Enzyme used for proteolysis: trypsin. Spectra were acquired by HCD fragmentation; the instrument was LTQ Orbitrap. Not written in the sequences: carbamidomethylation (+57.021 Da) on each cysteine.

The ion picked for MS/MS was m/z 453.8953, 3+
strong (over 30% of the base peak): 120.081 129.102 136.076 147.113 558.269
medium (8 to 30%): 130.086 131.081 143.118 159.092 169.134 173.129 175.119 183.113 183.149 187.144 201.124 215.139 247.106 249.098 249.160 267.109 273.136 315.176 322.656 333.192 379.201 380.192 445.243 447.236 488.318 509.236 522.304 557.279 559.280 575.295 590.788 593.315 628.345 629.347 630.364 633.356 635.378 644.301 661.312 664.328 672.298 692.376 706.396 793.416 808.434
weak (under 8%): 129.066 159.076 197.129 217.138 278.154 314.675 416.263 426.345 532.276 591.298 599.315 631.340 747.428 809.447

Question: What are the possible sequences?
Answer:
- LEHEYIQNWK 0.99

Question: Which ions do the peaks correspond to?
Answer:
m/z 147.113: y1 +K
m/z 333.192: y2 +W
m/z 447.236: y3 +N
m/z 575.295: y4 +Q
m/z 559.280: y8++
m/z 380.192: b3 +LEH
m/z 509.236: b4 +E
m/z 672.298: b5 +Y
m/z 129.102: y1-H2O
m/z 130.086: y1-NH3
m/z 558.269: y4-NH3
m/z 215.139: a2
m/z 644.301: a5
m/z 136.076: Y immonium
m/z 159.092: W immonium

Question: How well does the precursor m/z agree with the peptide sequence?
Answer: That is an error of +1.6 ppm, since the calculated m/z is 453.8946.

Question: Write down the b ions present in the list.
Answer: b3, b4 and b5.

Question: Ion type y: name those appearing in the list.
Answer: y1, y2, y3, y4 and y8.

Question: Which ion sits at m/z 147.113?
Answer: The ion y1 gives the peak at m/z 147.113; it corresponds to the last residue (K), charge 1+.